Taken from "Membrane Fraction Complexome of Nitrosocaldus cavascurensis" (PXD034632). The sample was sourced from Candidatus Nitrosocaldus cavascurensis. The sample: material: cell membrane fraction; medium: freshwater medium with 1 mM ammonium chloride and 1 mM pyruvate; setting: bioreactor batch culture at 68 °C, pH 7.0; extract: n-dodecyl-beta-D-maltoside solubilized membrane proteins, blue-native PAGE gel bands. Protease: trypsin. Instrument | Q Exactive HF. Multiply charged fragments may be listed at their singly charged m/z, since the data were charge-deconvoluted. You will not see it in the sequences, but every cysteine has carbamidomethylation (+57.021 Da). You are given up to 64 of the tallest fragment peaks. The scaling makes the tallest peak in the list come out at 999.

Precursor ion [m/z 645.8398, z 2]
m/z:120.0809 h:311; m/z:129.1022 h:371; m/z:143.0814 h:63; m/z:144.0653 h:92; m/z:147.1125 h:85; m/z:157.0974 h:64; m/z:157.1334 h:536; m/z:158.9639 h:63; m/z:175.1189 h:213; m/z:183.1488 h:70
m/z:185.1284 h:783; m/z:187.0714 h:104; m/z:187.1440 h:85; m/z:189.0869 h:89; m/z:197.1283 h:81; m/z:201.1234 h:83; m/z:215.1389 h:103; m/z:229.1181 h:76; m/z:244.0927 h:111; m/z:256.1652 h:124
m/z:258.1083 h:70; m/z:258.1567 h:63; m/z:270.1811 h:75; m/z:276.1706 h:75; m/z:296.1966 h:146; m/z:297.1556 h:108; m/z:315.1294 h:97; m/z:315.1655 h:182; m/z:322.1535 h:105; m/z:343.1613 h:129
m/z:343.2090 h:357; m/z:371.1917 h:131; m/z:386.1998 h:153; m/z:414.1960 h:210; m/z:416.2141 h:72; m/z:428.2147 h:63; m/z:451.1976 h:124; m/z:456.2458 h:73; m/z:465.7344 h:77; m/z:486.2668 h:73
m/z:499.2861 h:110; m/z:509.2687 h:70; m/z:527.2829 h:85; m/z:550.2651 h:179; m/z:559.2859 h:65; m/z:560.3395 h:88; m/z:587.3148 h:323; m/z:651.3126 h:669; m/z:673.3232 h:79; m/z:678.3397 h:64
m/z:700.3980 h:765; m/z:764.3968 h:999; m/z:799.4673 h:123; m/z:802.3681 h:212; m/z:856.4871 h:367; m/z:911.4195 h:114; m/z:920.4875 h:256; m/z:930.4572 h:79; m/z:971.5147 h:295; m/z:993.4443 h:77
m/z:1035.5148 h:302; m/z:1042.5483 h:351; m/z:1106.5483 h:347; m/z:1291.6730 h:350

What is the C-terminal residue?
Arginine (R).

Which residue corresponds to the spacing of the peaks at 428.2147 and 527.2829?
The step is 99.0682; valine (V) has residue mass 99.0684 and matches it.

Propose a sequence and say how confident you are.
{"LAADGVLTVEM(+15.99)R": 0.99}

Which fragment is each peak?
175.1189 y1, 322.1535 y2, 451.1976 y3, 550.2651 y4, 651.3126 y5, 764.3968 y6, 920.4875 y8, 1035.5148 y9, 1106.5483 y10, 185.1284 b2, 256.1652 b3, 371.1917 b4, 428.2147 b5, 527.2829 b6, 258.1567 y2-CH4SO, 486.2668 y4-CH4SO, 587.3148 y5-CH4SO, 700.3980 y6-CH4SO, 799.4673 y7-CH4SO, 856.4871 y8-CH4SO, 971.5147 y9-CH4SO, 1042.5483 y10-CH4SO, 509.2687 b6-H2O, 157.1334 a2, 499.2861 a6, 129.1022 int. GV-CO, 143.0814 int. AA, 157.0974 int. GV, 187.0714 int. AD, 187.1440 int. LT-CO, 197.1283 int. LT-H2O, 201.1234 int. TV, 215.1389 int. LT, 229.1181 int. VE, 244.0927 int. ADG, 258.1083 int. AAD, 270.1811 int. GVL, 315.1294 int. AADG, 343.1613 int. ADGV

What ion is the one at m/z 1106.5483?
You are looking at y10 at m/z 1106.5483, which corresponds to the last 10 residues (ADGVLTVEMR), charge 1+.

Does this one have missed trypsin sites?
None were missed.